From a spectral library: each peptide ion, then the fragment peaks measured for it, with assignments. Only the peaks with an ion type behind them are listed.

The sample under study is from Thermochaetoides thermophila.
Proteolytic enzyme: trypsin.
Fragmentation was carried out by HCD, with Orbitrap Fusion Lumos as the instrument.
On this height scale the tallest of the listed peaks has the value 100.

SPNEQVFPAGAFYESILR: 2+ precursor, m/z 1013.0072
185.091 4 (b2)
212.102 4 (internal PN)
244.092 2 (internal NE)
258.107 2 (internal EQ)
281.123 2 (b3-H2O)
282.108 2 (b3-NH3)
288.203 1 (y2)
297.154 1 (internal PAGA)
299.134 2 (b3)
341.144 6 (internal PNE)
372.150 4 (internal NEQ)
400.182 3 (a4)
410.165 2 (b4-H2O)
428.176 10 (b4)
444.225 1 (internal PAGAF)
469.203 7 (internal PNEQ)
471.219 1 (internal NEQV)
488.318 4 (y4)
538.224 3 (b5-H2O)
539.209 3 (b5-NH3)
556.235 13 (b5)
568.271 3 (internal PNEQV)
612.323 1 (y11(2+))
627.309 5 (a6)
637.292 4 (b6-H2O)
638.277 4 (b6-NH3)
655.303 11 (b6)
685.858 2 (y12(2+))
715.343 2 (internal PNEQVF)
774.375 3 (a7)
780.422 3 (y6)
784.360 3 (b7-H2O)
785.345 2 (b7-NH3)
802.371 4 (b7)
927.490 3 (y7)
998.530 3 (y8)
1055.550 9 (y9)
1126.586 6 (y10)
1205.630 2 (y11-H2O)
1206.617 2 (y11-NH3)
1223.639 100 (y11)
1352.700 2 (y12-H2O)
1370.708 62 (y12)
1469.777 22 (y13)
1580.810 2 (y14-NH3)
1597.835 10 (y14)
1726.882 4 (y15)
1840.920 3 (y16)
Confidence: 0.99

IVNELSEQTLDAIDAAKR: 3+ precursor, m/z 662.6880
185.165 100 (a2)
187.144 2 (internal TL-CO)
189.087 3 (internal SE-CO)
199.071 6 (internal SE-H2O)
201.123 3 (internal LS)
212.103 3 (internal QT-H2O)
213.160 40 (b2)
214.119 7 (internal VN)
215.139 3 (internal TL)
216.098 14 (internal NE-CO)
217.082 6 (internal SE)
226.082 11 (internal NE-H2O)
230.114 3 (internal QT)
240.098 3 (internal EQ-H2O)
244.093 45 (internal NE)
258.109 4 (internal EQ)
303.214 6 (y2)
312.156 7 (internal ELS-H2O)
327.203 16 (b3)
330.166 4 (internal ELS)
339.167 4 (internal NEL-H2O)
343.161 12 (internal VNE)
345.141 8 (internal SEQ)
357.177 29 (internal NEL)
372.722 4 (y7(2+))
374.252 9 (y3)
428.252 5 (a4)
430.235 4 (y8(2+))
439.219 4 (b4-NH3)
444.209 6 (internal NELS)
445.288 30 (y4)
446.189 6 (internal SEQT)
456.246 17 (b4)
458.225 5 (internal LSEQ)
486.778 4 (y9(2+))
537.302 6 (y10(2+))
560.316 39 (y5)
569.330 4 (b5)
592.326 8 (y11-H2O(2+))
592.820 12 (y11-NH3(2+))
601.331 11 (y11(2+))
656.847 8 (y12-H2O(2+))
665.852 11 (y12(2+))
673.400 26 (y6)
700.363 8 (y13-H2O(2+))
709.368 58 (y13(2+))
744.437 52 (y7)
756.905 7 (y14-H2O(2+))
765.910 48 (y14(2+))
821.427 8 (y15-H2O(2+))
830.432 21 (y15(2+))
841.453 3 (y8-H2O)
842.440 3 (y8-NH3)
859.464 91 (y8)
878.448 11 (y16-H2O(2+))
878.943 15 (y16-NH3(2+))
887.453 89 (y16(2+))
928.476 4 (y17-NH3(2+))
936.988 20 (y17(2+))
972.547 51 (y9)
996.501 3 (b9-H2O)
1014.510 2 (b9)
1055.586 4 (y10-H2O)
1073.595 69 (y10)
1183.643 5 (y11-H2O)
1184.630 11 (y11-NH3)
1201.654 30 (y11)
1312.684 4 (y12-H2O)
1330.696 19 (y12)
1399.717 5 (y13-H2O)
1400.706 6 (y13-NH3)
1417.728 42 (y13)
1530.813 7 (y14)
Confidence: 0.99

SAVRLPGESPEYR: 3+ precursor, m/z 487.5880
185.092 2 (internal SP)
199.107 4 (internal PE-CO)
207.627 3 (b4(2+))
227.102 5 (internal PE)
256.176 4 (internal VR)
258.144 2 (b3)
264.169 3 (b5(2+))
273.637 2 (y4-H2O(2+))
282.642 67 (y4(2+))
284.124 7 (internal PGE)
312.695 5 (b6(2+))
314.134 2 (internal ESP)
321.155 4 (y2-NH3)
326.158 10 (y5(2+))
338.182 54 (y2)
341.204 3 (b7(2+))
369.261 2 (internal VRL)
371.157 4 (internal PGES)
405.727 6 (b8(2+))
414.245 20 (b4)
449.212 3 (y3-H2O)
449.244 3 (b9(2+))
467.224 24 (y3)
467.716 7 (y8(2+))
481.583 4 (prec-H2O(3+))
499.334 9 (a5)
527.330 27 (b5)
546.266 3 (y4-H2O)
547.252 6 (y4-NH3)
564.277 97 (y4)
593.304 4 (y10-H2O(2+))
602.309 21 (y10(2+))
624.382 7 (b6)
642.837 18 (y11-H2O(2+))
651.309 48 (y5)
651.843 100 (y11(2+))
678.356 7 (y12-H2O(2+))
681.403 27 (b7)
687.362 17 (y12(2+))
762.342 2 (y6-H2O)
780.351 9 (y6)
782.451 13 (a8)
810.445 57 (b8)
819.362 5 (y7-H2O)
837.372 18 (y7)
869.483 8 (a9)
879.469 5 (b9-H2O)
897.478 17 (b9)
916.415 2 (y8-H2O)
934.425 10 (y8)
1047.507 4 (y9)
Confidence: 0.99

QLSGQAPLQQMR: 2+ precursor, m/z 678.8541
186.087 4 (internal GQ)
201.122 2 (internal LS)
214.154 31 (a2)
224.139 9 (b2-H2O)
225.123 5 (b2-NH3)
242.149 12 (b2)
257.124 3 (internal QQ)
273.118 14 (internal SGQ)
306.159 5 (y2)
311.171 3 (b3-H2O)
312.155 5 (b3-NH3)
329.181 4 (b3)
339.202 2 (internal PLQ)
344.156 5 (internal SGQA)
368.193 3 (b4-H2O)
369.176 3 (b4-NH3)
386.203 9 (b4)
434.218 6 (y3)
467.260 3 (internal PLQQ)
496.251 4 (b5-H2O)
497.235 10 (b5-NH3)
562.277 5 (y4)
567.288 3 (b6-H2O)
568.271 10 (b6-NH3)
669.850 58 (prec-H2O(2+))
675.361 3 (y5)
755.384 6 (y6-NH3)
772.412 100 (y6)
826.422 2 (y7-NH3)
843.450 40 (y7)
971.511 7 (y8)
1028.529 21 (y9)
1098.537 5 (y10-NH3)
1115.561 77 (y10)
1228.645 5 (y11)
Confidence: 0.99

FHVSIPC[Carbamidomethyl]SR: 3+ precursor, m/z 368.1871
183.113 2 (internal SI-H2O)
201.123 3 (internal SI)
209.140 3 (internal HV-CO)
220.075 1 (internal C[Carbamidomethyl]S-CO)
227.115 3 (b4-H2O(2+))
230.096 7 (internal PC[Carbamidomethyl]-CO)
237.135 7 (internal HV)
245.124 5 (y2-NH3)
248.070 4 (internal C[Carbamidomethyl]S)
257.140 11 (a2)
258.091 11 (internal PC[Carbamidomethyl])
260.121 45 (y4(2+))
262.151 21 (y2)
285.135 88 (b2)
306.156 6 (internal HVS-H2O)
324.167 4 (internal HVS)
366.194 1 (b3-H2O)
384.203 38 (b3)
404.171 3 (y3-H2O)
405.155 9 (y3-NH3)
422.182 74 (y3)
443.241 2 (a4)
453.225 29 (b4-H2O)
471.235 22 (b4)
501.223 3 (y4-H2O)
502.207 11 (y4-NH3)
519.234 100 (y4)
556.325 2 (a5)
566.309 6 (b5-H2O)
584.320 2 (b5)
Confidence: 0.99